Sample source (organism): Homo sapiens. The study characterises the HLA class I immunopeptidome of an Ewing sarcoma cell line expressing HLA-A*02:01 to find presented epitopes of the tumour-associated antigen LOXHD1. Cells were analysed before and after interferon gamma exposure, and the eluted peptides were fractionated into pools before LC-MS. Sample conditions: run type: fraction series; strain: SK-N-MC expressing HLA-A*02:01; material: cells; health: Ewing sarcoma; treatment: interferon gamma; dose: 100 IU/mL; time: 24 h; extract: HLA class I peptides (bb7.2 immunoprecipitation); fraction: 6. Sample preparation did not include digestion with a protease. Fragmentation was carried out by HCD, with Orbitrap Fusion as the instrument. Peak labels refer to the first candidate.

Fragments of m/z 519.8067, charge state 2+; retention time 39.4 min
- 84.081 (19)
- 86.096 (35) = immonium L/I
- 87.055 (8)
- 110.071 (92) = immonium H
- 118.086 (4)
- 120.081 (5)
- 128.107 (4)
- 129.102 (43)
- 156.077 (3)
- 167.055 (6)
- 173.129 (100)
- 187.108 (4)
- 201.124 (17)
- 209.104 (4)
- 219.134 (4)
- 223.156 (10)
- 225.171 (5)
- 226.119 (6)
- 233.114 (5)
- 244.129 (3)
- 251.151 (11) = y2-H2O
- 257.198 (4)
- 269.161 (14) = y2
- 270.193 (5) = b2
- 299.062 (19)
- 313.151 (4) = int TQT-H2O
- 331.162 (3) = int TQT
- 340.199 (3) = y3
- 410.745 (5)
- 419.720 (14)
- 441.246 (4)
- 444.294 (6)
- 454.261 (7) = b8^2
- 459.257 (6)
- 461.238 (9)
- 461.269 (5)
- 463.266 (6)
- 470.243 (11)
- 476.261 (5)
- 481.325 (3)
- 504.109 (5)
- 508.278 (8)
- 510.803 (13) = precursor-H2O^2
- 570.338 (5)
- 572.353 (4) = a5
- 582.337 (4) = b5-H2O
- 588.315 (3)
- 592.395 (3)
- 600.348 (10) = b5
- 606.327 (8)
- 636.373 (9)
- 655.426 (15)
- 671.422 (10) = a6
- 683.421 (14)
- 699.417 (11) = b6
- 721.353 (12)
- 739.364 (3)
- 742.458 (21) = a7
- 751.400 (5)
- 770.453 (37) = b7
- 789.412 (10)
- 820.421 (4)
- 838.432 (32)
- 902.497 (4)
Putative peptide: RLTQTVAHL
How sure: 99%
Molecular formula: C45H79N15O13
Monoisotopic mass: 1037.5982 Da
Mass error: +0.6 ppm
Matched intensity: 37%
Bonds covered: 5 of 8
From protein: Ubiquitin-like protein ISG15 (ISG15, P05161)
Organism: Homo sapiens
Probably co-isolated: SLSDKKFDV, charge 2, m/z 519.78; its peaks: y1 118.086, b2 201.124, y2 233.114, y4 508.278, y5 636.373, y6 751.400, y7 838.432